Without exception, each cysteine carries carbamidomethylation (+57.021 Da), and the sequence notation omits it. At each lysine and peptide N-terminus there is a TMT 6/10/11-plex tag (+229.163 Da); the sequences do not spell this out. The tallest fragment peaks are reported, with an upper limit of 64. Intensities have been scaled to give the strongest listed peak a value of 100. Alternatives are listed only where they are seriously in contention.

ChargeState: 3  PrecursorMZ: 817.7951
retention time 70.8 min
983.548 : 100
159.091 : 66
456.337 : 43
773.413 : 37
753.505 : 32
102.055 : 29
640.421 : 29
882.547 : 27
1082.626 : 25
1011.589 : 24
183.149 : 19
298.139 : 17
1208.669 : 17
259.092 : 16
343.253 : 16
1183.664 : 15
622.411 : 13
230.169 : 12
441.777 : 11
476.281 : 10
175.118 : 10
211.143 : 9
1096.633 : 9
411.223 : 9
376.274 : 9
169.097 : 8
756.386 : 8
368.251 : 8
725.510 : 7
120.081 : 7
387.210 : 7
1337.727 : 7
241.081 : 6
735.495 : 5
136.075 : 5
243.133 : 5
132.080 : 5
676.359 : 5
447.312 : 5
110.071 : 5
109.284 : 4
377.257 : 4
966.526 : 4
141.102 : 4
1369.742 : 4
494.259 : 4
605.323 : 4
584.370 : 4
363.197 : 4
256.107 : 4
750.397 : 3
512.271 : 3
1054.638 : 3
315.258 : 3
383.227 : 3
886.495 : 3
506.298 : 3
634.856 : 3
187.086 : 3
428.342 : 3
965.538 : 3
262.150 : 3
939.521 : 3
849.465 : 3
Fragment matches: [(175.118, "y1+"), (262.150, "y2+"), (363.197, "y3+"), (476.281, "y4+"), (605.323, "y5+"), (676.359, "y6+"), (773.413, "y7+"), (387.210, "y7++"), (886.495, "y8+"), (983.548, "y9+"), (1096.633, "y10+"), (1183.664, "y11+"), (1369.742, "y12+"), (343.253, "b1+"), (456.337, "b2+"), (640.421, "b4+"), (753.505, "b5+"), (882.547, "b6+"), (1011.589, "b7+"), (1082.626, "b8+"), (756.386, "y7-NH3+"), (965.538, "y9-H2O+"), (966.526, "y9-NH3+"), (622.411, "b4-H2O+"), (735.495, "b5-H2O+"), (1337.727, "b10-H2O+"), (315.258, "a1+"), (428.342, "a2+"), (725.510, "a5+"), (141.102, "internal-PA-CO"), (169.097, "internal-PA"), (183.149, "internal-LP-CO"), (211.143, "internal-LP"), (241.081, "internal-EE-H2O"), (243.133, "internal-IE"), (259.092, "internal-EE"), (298.139, "internal-PAE"), (411.223, "internal-IPAE"), (512.271, "internal-PAELT"), (102.055, "imm(E)"), (159.091, "imm(W)"), (230.169, "intact tag")]
Potential peptides:
1) LLPSIEEAWSLPIPAELTSR: 99%
Modifications: only the fixed ones
Elemental formula: C110[13C]4H184N25[15N]O33
Calculated monoisotopic mass: 2450.3624 Da
Explained intensity: 85%
Observed mass: 2450.363 Da

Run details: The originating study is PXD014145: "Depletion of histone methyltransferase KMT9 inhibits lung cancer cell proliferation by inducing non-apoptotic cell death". organism=Homo sapiens. The sample: strain: A549; material: cells; time: 3 days after transfection; medium: DMEM with 10% fetal calf serum; mixed conditions: siControl and siKMT9alpha knock-down, 4 replicates each. The proteins underwent trypsin digestion. Note that the data were acquired on Q Exactive with HCD fragmentation.